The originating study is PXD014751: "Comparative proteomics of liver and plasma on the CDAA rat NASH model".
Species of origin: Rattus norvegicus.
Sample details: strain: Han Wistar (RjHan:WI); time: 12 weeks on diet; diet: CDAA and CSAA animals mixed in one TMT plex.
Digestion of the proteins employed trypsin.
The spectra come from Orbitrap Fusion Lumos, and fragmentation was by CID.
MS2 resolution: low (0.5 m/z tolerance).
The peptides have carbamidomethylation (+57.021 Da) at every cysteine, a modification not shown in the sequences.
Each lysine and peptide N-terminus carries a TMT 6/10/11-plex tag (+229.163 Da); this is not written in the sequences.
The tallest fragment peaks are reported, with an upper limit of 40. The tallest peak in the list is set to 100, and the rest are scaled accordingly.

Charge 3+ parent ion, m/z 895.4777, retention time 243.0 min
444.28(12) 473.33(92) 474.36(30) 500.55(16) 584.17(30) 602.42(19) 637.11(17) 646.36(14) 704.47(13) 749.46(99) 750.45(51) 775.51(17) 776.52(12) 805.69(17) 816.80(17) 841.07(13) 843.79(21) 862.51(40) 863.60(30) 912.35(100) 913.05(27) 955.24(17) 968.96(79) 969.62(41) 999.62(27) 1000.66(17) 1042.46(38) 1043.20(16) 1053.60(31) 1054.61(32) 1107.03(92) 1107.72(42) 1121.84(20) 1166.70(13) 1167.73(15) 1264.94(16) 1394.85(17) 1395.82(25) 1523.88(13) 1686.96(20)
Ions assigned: y2 (473.33), y3 (602.42), y4 (749.46), y5 (862.51), y6 (999.62), y6++ (500.55), y11++ (816.80), b2 (444.28), b4 (704.47), b5 (775.51), b7 (1053.60), b8 (1166.70), b10 (1394.85), b12++ (843.79), b13++ (912.35), b14++ (968.96), b15++ (1042.46), b16++ (1107.03), y2 isotope (474.36), y4 isotope (750.45), y6 isotope (1000.66)
Possible sequences:
* VDFLAYDILDQYHIFEPK, near certain, 99%
Elemental formula: C123[13C]8H192N24[15N]2O34; Precursor mass error: -7.1 ppm; Matched intensity: 67%; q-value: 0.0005; Measured neutral mass: 2683.411 Da; Order not fixed by the main ion series: V1-D2, F3-L4, Y6-D7, L9-D10, Q11-Y12, P17-K18